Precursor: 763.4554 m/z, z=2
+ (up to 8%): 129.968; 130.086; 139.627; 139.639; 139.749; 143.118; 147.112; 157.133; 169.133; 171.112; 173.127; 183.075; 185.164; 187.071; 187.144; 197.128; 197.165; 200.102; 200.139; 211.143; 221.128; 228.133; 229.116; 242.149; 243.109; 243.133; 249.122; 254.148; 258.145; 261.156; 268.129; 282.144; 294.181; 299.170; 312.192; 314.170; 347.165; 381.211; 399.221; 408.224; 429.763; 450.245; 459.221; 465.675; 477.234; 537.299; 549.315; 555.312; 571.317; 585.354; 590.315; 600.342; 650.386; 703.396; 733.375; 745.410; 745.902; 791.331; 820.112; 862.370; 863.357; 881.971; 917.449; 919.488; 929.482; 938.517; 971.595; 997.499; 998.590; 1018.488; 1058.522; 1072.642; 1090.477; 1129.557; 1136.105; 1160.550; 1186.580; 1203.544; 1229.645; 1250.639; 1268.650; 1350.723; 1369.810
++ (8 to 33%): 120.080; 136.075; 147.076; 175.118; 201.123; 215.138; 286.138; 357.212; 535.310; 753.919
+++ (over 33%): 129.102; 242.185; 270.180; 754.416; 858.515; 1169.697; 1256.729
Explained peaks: y1 = 175.118, y4 = 450.245, y5 = 549.315, y8 = 858.515, y8^2 = 429.763, y9 = 971.595, y10 = 1072.642, y11 = 1169.697, y11^2 = 585.354, y12 = 1256.729, y13 = 1369.810, b2 = 270.180, b3 = 357.212, b5 = 555.312, b5-H2O = 537.299, b6-H2O = 650.386, a1 = 129.102, a2 = 242.185, internal VA-CO = 143.118, internal PV-CO = 169.133, internal VA = 171.112, internal IS-CO = 173.127, internal TL-CO = 187.144, internal PV = 197.128, internal IS = 201.123, internal LP = 211.143, internal TL = 215.138, internal SPT-H2O = 268.129, internal SPT = 286.138, internal PTL-H2O = 294.181, internal PTL = 312.192, internal ISPT = 399.221, immonium F = 120.080
Candidates:
  (+57.02)-VISPTLPVIVAFGR, probability 85%
Modifications: carbamidomethylation on the N-terminus
Chemical formula: C72H120N18O18
Matched intensity: 62%
Backbone bonds with an ion: 9 of 13
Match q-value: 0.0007

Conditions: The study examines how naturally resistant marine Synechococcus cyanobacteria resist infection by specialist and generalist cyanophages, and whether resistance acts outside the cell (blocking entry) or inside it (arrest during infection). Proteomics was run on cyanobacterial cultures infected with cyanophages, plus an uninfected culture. Protease for the digest: trypsin. Which instrument and fragmentation? Q Exactive and HCD.